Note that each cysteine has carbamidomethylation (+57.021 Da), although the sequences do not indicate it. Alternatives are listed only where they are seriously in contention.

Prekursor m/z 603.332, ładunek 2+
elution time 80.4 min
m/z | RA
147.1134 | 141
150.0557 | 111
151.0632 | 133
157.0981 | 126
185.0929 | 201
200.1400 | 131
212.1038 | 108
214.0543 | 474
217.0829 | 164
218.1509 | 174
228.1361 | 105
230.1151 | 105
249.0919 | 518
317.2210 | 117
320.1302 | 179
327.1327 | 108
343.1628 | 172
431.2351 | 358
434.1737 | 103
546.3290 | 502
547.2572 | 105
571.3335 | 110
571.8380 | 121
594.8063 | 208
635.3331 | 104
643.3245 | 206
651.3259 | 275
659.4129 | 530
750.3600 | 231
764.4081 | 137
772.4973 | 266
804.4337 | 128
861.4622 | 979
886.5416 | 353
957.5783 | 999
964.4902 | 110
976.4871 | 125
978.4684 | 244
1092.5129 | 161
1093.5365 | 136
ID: TM(ox)ANLITQVAK, 99%
Modifications: oxidation on M2; Explained intensity: 51%; Cleavages seen: 8 of 10; Protein: Probable V-type proton ATPase subunit H 2 (vha-15, Q22494); Observed mass: 1204.649 Da
Marked peaks:
y9 957.5783
y6 659.4129
b2 249.0919
y5 546.3290
y8 886.5416
y7 772.4973
b2-CH4SO 185.0929
b3 320.1302
y2 218.1509
y1 147.1134
y2-H2O 200.1400
precursor-CH4SO 2+ M+1 571.8380
y3 317.2210
precursor-CH4SO 2+ 571.3335
TQ-H2O internal 212.1038
NL internal 228.1361
TQ internal 230.1151
b5 547.2572
b4 434.1737

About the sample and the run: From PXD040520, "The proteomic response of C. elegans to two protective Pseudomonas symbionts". The sample is from Caenorhabditis elegans. The peptides come from proteins digested with trypsin. Acquisition: HCD on Orbitrap Fusion Lumos.